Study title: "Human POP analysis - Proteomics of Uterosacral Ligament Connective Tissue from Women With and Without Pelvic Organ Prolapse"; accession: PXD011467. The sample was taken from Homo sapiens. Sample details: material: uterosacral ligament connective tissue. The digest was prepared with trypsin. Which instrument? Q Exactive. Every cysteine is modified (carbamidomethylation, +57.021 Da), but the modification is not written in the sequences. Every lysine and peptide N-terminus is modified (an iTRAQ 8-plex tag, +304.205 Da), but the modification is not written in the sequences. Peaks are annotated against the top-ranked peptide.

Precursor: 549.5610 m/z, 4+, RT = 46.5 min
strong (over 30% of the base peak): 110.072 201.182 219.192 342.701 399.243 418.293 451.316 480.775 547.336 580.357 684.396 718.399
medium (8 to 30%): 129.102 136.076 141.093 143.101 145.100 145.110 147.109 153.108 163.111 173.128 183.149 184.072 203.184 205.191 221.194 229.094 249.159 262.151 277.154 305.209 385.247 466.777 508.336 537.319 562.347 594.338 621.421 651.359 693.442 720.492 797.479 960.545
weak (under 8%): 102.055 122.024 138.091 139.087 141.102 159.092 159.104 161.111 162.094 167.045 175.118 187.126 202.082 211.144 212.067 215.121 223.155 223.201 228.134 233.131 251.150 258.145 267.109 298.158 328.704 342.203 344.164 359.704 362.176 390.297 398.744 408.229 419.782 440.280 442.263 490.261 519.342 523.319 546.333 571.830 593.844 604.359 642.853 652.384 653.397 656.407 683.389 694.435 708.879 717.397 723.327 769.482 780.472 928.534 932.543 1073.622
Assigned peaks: y1 = 451.316, y2 = 580.357, y3 = 693.442, y4 = 780.472, b1 = 418.293, b2 = 547.336, b3 = 684.396, b3^2 = 342.701, b4 = 797.479, b4^2 = 399.243, b5 = 960.545, b5^2 = 480.775, b6 = 1073.622, b6^2 = 537.319, b7^2 = 594.338, b8^2 = 651.359, y2-18 = 562.347, a1 = 390.297, a2 = 519.342, a3 = 656.407, a4 = 769.482, a5 = 932.543, NS-18 internal = 184.072, NS internal = 202.082, HL-28 internal = 223.155, LN internal = 228.134, NN internal = 229.094, LY-28 internal = 249.159, HL internal = 251.150, EH internal = 267.109, LY internal = 277.154, Imm-E = 102.055, Imm-H = 110.072, Imm-Y = 136.076, intact tag = 305.209
Candidate sequences:
  LEHLYLNNNSIEK (firm, 99%)
PTMs: only the fixed ones
Formula: C84[13C]14H159N25[15N]2O29
Monoisotopic mass: 2194.2207 Da
Mass error: -2.7 ppm
Bond coverage: 12 of 12
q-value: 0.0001
Protein: Prolargin (PRELP, P51888)
Protein's organism: Homo sapiens
Observed mass: 2194.215 Da
Looks chimeric with: LEGNPIVLGK [z=3] - y2 = 508.336, b3 = 604.359, y3 = 621.421, b4 = 718.399, y4 = 720.492, b6 = 928.534